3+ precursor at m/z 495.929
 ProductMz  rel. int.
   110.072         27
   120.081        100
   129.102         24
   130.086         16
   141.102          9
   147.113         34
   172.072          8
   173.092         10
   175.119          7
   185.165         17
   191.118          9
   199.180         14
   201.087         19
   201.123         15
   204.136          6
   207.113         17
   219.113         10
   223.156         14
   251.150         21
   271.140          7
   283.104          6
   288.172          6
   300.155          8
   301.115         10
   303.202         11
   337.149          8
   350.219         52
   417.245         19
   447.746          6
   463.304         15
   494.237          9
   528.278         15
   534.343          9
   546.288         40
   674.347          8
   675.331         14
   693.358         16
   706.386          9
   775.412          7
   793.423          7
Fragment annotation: {"imm H": 110.07, "imm F": 120.08, "y1-H2O": 129.10, "y1-NH3": 130.09, "y1": 147.11, "int. NG": 172.07, "a2": 185.17, "int. IH-CO": 223.16, "int. IH": 251.15, "int. NGV": 271.14, "int. ENG-H2O": 283.10, "int. ENG": 301.12, "y3": 303.20, "b3": 350.22, "y4": 417.25, "b4": 463.30, "y5-H2O": 528.28, "b5": 534.34, "y5": 546.29, "y6": 693.36, "b7": 706.39, "b8-H2O": 775.41, "b8": 793.42}
Rank 1: VIHIAGDSFENGVK 99%
PTMs: none
Molecular formula: C66H104N18O21
Theoretical neutral mass: 1484.7623 Da
Intensity explained: 73%
Cleavages seen: 9 of 13
Protein's organism: Caenorhabditis elegans
Order not shown by the fragments: V1-H3, G6-D7, G12-V13

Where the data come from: Species listed for the study: Caenorhabditis elegans and Homo sapiens. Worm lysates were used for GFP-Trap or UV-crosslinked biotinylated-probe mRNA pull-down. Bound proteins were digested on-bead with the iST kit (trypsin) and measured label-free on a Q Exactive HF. Protease for the digest: trypsin. Measured on Q Exactive HF (HCD).